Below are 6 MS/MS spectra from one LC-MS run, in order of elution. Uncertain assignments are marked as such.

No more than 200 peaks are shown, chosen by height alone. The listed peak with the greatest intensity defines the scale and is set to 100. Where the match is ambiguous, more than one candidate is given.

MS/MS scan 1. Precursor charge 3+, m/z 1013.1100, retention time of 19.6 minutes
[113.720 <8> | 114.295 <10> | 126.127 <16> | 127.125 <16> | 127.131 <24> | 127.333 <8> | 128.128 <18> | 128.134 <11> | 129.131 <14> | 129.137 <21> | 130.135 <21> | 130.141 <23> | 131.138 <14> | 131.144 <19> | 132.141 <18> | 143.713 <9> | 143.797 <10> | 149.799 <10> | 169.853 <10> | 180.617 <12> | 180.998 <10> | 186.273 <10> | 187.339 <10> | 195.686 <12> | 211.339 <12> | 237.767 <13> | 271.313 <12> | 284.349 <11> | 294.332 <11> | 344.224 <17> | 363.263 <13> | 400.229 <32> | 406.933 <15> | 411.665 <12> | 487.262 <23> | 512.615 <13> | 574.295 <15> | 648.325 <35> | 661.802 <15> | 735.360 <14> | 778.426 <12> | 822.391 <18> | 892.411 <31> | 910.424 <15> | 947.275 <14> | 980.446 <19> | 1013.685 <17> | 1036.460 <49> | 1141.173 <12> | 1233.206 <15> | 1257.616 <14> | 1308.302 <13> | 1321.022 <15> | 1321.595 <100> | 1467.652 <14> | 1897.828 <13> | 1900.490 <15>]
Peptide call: [+304.2071]-GGGGN[+0.9840]SSSSGSGSGSGSGSPSTGSSGSSSSPGAR (prob. 85%) or something else (prob. 15%)
Elemental formula: C107[13C]7H186N38[15N]2O57
Intensity explained: 56%
Taxon: Mus musculus
Order taken from the database: G1-N5, S8-S11, G12-S19, P20-T22, G23-S24, S25-S28, P31-R34
Annotation:
reporter ion 126.13
reporter ion 127.13
reporter ion 127.13
reporter ion 128.13
reporter ion 128.13
reporter ion 129.13
reporter ion 129.14
reporter ion 130.14
reporter ion 130.14
reporter ion 131.14
reporter ion 131.14
reporter ion 132.14
y4 400.23
y5 487.26
y6 574.30
b5 648.33
b6 735.36
b7 822.39
y10 892.41
y12 1036.46
y15 1321.60
y23 1897.83

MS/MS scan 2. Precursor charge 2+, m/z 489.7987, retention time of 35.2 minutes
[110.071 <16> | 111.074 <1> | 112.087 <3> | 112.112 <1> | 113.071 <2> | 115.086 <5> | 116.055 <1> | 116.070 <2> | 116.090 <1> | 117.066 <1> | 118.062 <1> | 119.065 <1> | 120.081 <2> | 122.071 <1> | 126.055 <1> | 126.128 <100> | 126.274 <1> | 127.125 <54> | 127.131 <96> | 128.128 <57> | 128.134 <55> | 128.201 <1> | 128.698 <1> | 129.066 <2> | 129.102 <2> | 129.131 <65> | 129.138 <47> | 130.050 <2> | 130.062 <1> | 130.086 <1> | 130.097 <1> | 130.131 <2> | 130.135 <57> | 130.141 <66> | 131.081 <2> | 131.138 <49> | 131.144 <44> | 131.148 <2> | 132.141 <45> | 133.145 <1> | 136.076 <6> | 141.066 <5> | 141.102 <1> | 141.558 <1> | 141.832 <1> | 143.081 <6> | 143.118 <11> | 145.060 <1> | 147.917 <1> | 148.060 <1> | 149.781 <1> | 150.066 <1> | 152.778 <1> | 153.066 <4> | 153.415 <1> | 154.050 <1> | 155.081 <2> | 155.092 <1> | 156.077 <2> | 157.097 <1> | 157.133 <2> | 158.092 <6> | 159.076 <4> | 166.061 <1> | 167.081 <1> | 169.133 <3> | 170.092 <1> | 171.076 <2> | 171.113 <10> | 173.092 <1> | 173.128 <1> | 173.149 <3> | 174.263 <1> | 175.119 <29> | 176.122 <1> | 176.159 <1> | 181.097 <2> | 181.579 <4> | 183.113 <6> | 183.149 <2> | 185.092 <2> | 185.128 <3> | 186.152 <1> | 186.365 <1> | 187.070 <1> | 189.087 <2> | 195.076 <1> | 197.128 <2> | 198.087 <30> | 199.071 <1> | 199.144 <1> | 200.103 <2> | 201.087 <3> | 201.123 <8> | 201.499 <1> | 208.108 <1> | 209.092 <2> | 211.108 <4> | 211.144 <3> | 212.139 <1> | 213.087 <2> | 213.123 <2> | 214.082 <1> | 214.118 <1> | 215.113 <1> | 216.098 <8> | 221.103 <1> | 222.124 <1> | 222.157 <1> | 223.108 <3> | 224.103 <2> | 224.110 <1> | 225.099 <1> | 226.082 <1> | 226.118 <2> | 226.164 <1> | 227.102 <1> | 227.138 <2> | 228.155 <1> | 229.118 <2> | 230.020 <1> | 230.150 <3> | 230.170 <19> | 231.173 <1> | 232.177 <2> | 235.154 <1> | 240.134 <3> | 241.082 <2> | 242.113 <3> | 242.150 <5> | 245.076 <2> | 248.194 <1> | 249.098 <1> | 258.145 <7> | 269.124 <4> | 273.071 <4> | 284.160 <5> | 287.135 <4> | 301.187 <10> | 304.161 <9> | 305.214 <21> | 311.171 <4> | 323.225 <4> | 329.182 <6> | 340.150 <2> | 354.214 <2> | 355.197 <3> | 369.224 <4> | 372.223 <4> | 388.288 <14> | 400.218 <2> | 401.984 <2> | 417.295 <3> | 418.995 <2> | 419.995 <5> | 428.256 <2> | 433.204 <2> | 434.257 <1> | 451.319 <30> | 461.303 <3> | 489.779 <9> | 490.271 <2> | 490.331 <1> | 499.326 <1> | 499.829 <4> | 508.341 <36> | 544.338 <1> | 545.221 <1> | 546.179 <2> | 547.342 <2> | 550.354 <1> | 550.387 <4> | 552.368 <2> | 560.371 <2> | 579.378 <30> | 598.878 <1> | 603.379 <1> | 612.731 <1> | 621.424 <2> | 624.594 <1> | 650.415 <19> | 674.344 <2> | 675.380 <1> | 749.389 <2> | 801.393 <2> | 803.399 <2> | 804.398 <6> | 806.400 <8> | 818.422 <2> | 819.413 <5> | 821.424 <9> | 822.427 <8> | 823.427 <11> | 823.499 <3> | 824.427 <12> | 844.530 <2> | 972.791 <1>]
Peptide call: ASGLAAGK[+304.2071] (prob. 99%)
Elemental formula: C36[13C]7H76N10[15N]2O13
Intensity explained: 68%
Taxon: Mus musculus
Order taken from the database: A1-S2
Annotation:
reporter ion 126.13
reporter ion 127.13
reporter ion 127.13
reporter ion 128.13
reporter ion 128.13
reporter ion 129.13
reporter ion 129.14
reporter ion 130.13
reporter ion 130.14
reporter ion 130.14
reporter ion 131.14
reporter ion 131.14
reporter ion 131.15
reporter ion 132.14
reporter ion 133.15
b2-H2O 141.07
b2 159.08
b3-H2O 198.09
internal-AAG 200.10
b3 216.10
internal-SGL-H2O 240.13
internal-GLA 242.15
internal-SGL 258.15
a4 301.19
whole tag 305.21
b4-H2O 311.17
b4 329.18
a5 372.22
b5 400.22
y1 451.32
y2-H2O 490.33
y2 508.34
y3 579.38
y4 650.42

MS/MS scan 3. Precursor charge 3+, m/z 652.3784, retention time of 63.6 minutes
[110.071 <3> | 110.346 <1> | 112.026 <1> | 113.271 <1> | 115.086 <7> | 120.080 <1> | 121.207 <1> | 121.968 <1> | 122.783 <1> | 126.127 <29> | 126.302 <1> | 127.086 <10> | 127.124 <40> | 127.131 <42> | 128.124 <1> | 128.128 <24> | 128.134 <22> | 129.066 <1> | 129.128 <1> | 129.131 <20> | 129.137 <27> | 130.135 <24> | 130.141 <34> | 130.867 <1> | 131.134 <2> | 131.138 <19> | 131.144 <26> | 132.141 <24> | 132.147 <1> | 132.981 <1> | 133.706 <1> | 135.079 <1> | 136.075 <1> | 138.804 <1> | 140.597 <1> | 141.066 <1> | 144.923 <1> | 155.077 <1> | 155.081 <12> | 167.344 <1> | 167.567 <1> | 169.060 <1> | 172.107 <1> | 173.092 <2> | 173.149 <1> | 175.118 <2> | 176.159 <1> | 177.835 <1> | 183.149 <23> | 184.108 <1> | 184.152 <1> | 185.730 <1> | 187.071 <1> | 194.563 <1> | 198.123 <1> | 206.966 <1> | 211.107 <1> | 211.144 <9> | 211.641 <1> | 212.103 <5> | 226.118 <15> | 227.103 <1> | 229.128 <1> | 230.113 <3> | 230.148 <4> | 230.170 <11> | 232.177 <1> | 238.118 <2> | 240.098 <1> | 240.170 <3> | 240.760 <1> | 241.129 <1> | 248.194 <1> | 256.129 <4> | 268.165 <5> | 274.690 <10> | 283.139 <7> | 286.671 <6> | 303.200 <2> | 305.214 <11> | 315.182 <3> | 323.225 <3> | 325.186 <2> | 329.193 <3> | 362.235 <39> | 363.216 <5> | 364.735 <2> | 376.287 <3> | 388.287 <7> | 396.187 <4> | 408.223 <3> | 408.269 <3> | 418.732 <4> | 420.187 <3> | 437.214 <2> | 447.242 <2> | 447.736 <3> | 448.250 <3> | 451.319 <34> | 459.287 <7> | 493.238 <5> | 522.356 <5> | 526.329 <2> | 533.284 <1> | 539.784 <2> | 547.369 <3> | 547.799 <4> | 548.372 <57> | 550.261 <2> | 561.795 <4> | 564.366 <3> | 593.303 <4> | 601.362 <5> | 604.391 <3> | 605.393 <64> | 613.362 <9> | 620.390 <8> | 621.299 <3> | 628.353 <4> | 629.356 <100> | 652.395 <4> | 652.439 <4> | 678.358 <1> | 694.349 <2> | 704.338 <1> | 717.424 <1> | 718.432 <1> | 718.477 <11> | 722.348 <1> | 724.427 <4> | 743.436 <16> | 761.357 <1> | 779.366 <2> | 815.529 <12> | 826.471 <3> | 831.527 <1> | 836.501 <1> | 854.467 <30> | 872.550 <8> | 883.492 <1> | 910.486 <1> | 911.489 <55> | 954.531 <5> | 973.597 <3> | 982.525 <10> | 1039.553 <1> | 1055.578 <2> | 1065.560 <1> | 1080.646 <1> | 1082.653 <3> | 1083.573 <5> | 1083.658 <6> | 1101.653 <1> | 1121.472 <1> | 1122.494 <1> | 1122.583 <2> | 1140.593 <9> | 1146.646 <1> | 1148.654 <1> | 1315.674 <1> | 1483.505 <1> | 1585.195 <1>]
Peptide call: [+304.2071]-GPP[+15.9949]GPQGATGPLGPK[+304.2071] (prob. 75%) or something else (prob. 25%)
Annotation:
reporter ion 126.13
internal-GP-CO 127.09
reporter ion 127.12
reporter ion 127.13
reporter ion 128.12
reporter ion 128.13
reporter ion 128.13
internal-GA 129.07
reporter ion 129.13
reporter ion 129.13
reporter ion 129.14
reporter ion 130.14
reporter ion 130.14
reporter ion 131.13
reporter ion 131.14
reporter ion 131.14
reporter ion 132.14
reporter ion 132.15
internal-GP 155.08
internal-AT 173.09
internal-PL-CO 183.15
internal-PL-CO isotope 184.15
internal-PQ-CO 198.12
internal-PP[+15.9949] 211.11
internal-PL 211.14
internal-GAT-H2O 212.10
internal-PQ 226.12
internal-GAT 230.11
internal-TGP-H2O 238.12
internal-TGP 256.13
internal-GPL 268.17
y2++ 274.69
internal-GPQ 283.14
y3++ 303.20
whole tag 305.21
internal-GPLG 325.19
b1 362.24
internal-P[+15.9949]GPQ 396.19
y5++ 408.27
y1 451.32
b2 459.29
internal-PP[+15.9949]GPQ 493.24
y2 548.37
internal-PP[+15.9949]GPQG 550.26
a4 601.36
y3 605.39
b4 629.36
y4 718.48
y5 815.53
a6 826.47
b6 854.47
y6 872.55
a7 883.49
b7 911.49
a8 954.53
y7 973.60
b8 982.53
a9 1055.58
b9-H2O 1065.56
b9 1083.57
y9 1101.65
b10-H2O 1122.58
b10 1140.59

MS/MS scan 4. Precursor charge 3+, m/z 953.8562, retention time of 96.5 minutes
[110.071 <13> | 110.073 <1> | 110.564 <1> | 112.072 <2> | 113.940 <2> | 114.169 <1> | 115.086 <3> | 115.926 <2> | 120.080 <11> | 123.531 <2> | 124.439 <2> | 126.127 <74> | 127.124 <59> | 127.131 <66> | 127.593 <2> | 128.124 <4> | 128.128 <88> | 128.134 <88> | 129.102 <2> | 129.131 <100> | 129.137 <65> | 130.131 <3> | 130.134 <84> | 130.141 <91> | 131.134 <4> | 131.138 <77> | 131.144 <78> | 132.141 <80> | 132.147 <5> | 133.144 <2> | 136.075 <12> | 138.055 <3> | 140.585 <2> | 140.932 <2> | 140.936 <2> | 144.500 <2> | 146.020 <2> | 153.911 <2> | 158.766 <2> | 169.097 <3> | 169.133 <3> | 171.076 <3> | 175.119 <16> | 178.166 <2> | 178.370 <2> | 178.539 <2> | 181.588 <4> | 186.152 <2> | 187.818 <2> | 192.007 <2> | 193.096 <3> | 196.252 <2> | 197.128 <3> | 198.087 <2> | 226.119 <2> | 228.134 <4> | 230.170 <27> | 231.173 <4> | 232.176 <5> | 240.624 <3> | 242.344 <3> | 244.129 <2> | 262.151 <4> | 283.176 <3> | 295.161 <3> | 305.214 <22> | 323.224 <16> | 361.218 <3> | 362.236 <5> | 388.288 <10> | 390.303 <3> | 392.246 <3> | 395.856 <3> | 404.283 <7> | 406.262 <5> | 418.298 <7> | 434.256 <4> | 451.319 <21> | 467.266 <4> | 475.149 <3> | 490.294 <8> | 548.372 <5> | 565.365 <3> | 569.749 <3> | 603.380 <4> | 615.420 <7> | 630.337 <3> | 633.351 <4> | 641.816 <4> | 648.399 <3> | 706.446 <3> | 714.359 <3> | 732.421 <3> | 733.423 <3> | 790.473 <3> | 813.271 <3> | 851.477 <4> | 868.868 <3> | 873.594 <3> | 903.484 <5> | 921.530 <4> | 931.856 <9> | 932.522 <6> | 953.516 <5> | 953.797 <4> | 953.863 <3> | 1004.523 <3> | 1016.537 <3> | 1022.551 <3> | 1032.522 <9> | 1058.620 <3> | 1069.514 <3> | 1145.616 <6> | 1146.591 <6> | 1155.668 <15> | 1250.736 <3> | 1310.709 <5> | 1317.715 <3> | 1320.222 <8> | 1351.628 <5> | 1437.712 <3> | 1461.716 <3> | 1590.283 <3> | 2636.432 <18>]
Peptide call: [+304.2071]-GQLNADEISLRPAQSFLM[+15.9949]NK[+304.2071] selected as M+3 (prob. 65%) or something else (prob. 35%)
Annotation:
imm. F 120.08
reporter ion 126.13
reporter ion 127.12
reporter ion 127.13
reporter ion 128.12
reporter ion 128.13
reporter ion 128.13
reporter ion 129.13
reporter ion 129.14
reporter ion 130.13
reporter ion 130.13
reporter ion 130.14
reporter ion 131.13
reporter ion 131.14
reporter ion 131.14
reporter ion 132.14
reporter ion 132.15
reporter ion 133.14
whole tag 305.21
b1 362.24
y1 451.32
b2 490.29
y2 565.37
b3 603.38
y3-CH4SO 648.40
b6 903.48
b16++ 1016.54
b7 1032.52
b8 1145.62
b18++ 1146.59

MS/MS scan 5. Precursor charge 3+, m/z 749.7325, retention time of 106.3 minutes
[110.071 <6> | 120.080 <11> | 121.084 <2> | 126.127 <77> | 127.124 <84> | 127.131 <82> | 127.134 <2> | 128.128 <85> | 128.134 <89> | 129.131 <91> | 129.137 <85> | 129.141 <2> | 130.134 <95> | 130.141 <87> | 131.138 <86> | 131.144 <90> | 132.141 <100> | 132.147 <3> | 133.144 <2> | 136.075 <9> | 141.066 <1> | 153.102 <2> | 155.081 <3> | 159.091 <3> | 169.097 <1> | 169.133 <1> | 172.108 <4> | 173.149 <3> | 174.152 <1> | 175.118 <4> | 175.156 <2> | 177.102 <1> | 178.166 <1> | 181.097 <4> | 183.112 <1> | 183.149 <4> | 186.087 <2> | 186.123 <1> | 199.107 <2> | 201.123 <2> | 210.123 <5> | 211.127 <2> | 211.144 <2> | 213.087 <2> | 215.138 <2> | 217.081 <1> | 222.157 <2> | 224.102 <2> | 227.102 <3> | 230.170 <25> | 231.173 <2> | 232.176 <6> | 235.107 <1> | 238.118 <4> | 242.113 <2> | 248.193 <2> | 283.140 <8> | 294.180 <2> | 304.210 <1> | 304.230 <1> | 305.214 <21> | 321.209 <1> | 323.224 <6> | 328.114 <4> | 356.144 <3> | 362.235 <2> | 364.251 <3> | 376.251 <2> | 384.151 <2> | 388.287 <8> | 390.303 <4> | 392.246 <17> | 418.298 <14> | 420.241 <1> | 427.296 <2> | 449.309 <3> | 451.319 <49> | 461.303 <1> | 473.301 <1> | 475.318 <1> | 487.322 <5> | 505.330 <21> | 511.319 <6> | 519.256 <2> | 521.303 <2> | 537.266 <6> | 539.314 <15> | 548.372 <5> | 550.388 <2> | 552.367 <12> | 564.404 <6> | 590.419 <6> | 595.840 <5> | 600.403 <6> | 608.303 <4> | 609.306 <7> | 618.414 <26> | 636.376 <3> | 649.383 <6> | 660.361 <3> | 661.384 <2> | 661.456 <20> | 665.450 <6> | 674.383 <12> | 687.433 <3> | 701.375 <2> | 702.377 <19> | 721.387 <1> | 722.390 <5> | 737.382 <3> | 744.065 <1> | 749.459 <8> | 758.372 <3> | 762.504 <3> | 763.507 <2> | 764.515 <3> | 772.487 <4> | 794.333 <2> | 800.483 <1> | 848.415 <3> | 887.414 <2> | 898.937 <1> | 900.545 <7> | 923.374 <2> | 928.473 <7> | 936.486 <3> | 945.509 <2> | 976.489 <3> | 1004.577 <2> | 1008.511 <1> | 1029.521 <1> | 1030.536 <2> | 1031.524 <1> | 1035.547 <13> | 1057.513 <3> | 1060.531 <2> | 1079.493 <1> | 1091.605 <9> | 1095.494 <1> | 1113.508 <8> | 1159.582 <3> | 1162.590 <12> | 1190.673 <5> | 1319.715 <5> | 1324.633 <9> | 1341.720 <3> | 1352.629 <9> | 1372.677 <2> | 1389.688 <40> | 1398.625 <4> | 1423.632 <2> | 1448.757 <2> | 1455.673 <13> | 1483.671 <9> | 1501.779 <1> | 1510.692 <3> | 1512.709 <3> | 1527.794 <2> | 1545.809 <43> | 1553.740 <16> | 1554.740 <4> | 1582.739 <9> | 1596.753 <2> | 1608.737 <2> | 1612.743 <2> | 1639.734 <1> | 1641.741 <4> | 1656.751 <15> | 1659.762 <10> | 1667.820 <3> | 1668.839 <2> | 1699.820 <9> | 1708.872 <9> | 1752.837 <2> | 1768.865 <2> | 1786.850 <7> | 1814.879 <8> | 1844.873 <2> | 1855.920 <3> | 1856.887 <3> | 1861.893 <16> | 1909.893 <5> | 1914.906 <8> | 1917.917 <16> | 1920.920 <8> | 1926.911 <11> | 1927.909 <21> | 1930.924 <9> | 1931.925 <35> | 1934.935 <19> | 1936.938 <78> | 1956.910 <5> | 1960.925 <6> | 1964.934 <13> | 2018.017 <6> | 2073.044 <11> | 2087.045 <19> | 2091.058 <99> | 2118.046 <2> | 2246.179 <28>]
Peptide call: no peptide assigned

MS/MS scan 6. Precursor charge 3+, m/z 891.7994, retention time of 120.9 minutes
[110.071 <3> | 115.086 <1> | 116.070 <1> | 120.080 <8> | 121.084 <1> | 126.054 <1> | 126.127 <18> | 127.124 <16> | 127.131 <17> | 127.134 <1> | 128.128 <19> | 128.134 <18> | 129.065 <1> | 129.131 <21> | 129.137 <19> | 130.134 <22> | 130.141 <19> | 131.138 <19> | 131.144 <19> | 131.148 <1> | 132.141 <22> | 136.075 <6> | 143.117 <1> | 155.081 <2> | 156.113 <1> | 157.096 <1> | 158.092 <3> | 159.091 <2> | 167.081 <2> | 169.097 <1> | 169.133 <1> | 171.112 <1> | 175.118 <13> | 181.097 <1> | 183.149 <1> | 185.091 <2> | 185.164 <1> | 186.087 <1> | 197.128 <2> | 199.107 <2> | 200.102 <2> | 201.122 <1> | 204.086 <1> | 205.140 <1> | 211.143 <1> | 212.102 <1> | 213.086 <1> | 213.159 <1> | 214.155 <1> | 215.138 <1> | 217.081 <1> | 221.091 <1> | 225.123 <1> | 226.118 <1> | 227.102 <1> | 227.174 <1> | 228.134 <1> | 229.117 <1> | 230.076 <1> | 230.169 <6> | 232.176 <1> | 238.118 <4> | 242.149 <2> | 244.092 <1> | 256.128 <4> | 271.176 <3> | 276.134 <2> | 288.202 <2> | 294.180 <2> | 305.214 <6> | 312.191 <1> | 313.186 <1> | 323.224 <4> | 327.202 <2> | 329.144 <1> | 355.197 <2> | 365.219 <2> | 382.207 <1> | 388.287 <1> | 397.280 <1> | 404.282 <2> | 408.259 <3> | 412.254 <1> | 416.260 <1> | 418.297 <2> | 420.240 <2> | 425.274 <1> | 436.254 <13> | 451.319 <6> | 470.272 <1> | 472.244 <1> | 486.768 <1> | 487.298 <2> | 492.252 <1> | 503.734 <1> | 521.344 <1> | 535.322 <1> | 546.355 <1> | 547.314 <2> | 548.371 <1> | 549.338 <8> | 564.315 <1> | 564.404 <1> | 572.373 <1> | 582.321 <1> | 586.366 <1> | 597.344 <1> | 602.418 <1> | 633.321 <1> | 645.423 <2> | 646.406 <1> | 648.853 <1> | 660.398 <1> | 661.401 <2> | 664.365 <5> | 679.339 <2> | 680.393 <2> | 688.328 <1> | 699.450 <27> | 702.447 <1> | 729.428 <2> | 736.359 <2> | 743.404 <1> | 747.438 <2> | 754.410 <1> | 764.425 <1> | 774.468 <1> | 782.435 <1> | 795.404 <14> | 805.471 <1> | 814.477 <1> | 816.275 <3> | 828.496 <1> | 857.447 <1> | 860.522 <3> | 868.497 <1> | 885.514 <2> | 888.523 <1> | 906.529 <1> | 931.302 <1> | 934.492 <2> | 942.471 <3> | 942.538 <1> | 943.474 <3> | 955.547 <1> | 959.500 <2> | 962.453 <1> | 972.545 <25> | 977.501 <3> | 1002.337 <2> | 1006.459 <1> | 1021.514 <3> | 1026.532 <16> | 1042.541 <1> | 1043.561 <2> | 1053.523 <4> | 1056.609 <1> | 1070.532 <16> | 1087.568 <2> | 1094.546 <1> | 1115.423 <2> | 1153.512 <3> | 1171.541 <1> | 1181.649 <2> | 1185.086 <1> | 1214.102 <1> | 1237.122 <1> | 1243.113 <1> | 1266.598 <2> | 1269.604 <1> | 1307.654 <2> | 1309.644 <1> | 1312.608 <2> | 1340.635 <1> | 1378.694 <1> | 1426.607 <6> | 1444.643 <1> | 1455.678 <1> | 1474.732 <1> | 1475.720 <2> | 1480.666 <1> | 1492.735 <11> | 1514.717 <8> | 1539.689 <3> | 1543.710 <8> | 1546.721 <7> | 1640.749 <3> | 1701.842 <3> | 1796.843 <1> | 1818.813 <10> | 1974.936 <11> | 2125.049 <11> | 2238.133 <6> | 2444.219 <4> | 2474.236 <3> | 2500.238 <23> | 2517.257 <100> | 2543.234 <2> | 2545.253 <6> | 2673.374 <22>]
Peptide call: [+304.2071]-MLPTIIADNAGYDSADLVAQLR and a sodium ion in place of a proton (+21.982 Da), position not fixed by the fragments (prob. 90%)
Taxon: Mus musculus
Annotation:
reporter ion 126.13
reporter ion 127.12
reporter ion 127.13
reporter ion 127.13
reporter ion 128.13
reporter ion 128.13
reporter ion 129.13
reporter ion 129.14
reporter ion 130.13
reporter ion 130.14
reporter ion 131.14
reporter ion 131.14
reporter ion 131.15
reporter ion 132.14
imm. Y 136.08
y1-NH3 158.09
y1 175.12
y2-NH3 271.18
y2 288.20
internal-LPT-H2O 294.18
whole tag 305.21
internal-LPT 312.19
internal-AQL 313.19
a1 408.26
internal-LVAQ 412.25
y3 416.26
internal-LPTI 425.27
b1 436.25
y4-NH3 470.27
y4 487.30
a2 521.34
b2 549.34
y5 586.37
internal-PTIIAD[+21.9819] 633.32
y6 699.45
b4-H2O 729.43
b4 747.44
y7 814.48
b5 860.52
y8 885.51
y9 972.55
y10 1087.57
b8 1181.65
y12 1307.65
y13 1378.69
y14-H2O 1474.73
y14-NH3 1475.72
y14 1492.74
b13 1701.84
y17-NH3 1796.84
b16 1974.94
y20 2125.05
y21 2238.13
prec 2673.37

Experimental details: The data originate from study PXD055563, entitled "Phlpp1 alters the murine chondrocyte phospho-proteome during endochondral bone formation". Taxonomy: Mus musculus. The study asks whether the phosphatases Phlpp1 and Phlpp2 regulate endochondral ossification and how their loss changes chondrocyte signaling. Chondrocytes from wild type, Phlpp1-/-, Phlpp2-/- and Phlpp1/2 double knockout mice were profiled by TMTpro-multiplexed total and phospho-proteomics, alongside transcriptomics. The sample: material: chondrocytes; extract: total protein (unenriched); fraction: 09. The protein sample was treated with trypsin for digestion. Run on Orbitrap Fusion Lumos.